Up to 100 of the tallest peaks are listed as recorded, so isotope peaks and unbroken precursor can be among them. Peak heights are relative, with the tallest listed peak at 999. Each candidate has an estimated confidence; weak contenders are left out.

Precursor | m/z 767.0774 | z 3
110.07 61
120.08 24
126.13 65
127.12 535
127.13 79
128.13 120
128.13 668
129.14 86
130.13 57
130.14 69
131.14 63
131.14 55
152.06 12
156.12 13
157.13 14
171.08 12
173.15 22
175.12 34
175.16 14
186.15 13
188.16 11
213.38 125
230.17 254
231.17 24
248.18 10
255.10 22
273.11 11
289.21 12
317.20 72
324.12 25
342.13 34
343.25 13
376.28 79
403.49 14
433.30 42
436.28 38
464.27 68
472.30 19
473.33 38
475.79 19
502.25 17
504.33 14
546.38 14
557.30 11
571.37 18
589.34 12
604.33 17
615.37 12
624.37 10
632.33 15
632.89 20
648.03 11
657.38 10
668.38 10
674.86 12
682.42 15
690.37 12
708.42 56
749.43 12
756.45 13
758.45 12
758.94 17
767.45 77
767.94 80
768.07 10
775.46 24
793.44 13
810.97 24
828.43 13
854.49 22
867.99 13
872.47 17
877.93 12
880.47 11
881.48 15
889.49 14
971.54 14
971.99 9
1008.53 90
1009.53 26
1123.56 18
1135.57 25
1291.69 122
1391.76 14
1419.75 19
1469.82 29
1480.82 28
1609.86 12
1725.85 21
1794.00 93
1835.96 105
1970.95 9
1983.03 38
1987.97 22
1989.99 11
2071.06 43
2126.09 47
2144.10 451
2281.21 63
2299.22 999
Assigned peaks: 120.08 = imm. F; 126.13 = tag reporter; 127.12 = tag reporter; 127.13 = tag reporter; 128.13 = tag reporter; 128.13 = tag reporter; 129.14 = tag reporter; 130.13 = tag reporter; 130.14 = tag reporter; 131.14 = tag reporter; 131.14 = tag reporter; 230.17 = whole tag; 231.17 = whole tag isotope; 289.21 = a1+; 317.20 = b1+; 376.28 = y1+; 433.30 = y2+; 436.28 = a2+; 464.27 = b2+; 546.38 = y3+; 674.86 = b8++; 690.37 = b4+; 793.44 = y5+; 828.43 = PEEK[TMT6plex]D internal; 880.47 = y6+; 1008.53 = y8+; 1123.56 = y9+; 1291.69 = b7+; 1391.76 = a9+; 1419.75 = b9+; 1480.82 = y10+; 1609.86 = y11+; 1835.96 = y13+; 1983.03 = y14+; 2299.22 = precursor+
Leading candidate: [TMT6plex]-SFPEEK[TMT6plex]DGASSC[Carbamidomethyl]LGK[TMT6plex]
Estimated probability: 99%
Modified residues: a TMT 6/10/11-plex tag on the N-terminus, a TMT 6/10/11-plex tag on K6, carbamidomethylation on C12 and a TMT 6/10/11-plex tag on K15; Precursor mass error: -1.3 ppm; Matched intensity: 66%; Bond coverage: 12 of 14; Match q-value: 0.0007; Organism: Homo sapiens; Order taken from the database: P3-E4, S11-C12

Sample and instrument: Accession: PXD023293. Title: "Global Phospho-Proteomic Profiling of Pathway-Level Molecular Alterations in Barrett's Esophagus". The specimen is from Homo sapiens. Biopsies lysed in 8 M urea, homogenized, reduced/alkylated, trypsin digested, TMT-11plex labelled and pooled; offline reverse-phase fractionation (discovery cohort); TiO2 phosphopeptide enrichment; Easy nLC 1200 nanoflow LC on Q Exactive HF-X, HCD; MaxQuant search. Recorded for this sample: material: esophageal biopsy; multiplexed: Barrett's esophagus, paired adjacent normal and non-Barrett's control biopsies. The protein sample was treated with trypsin for digestion. Instrument for these spectra: Q Exactive HF-X. Note that fragments of known charge are reported as if singly charged.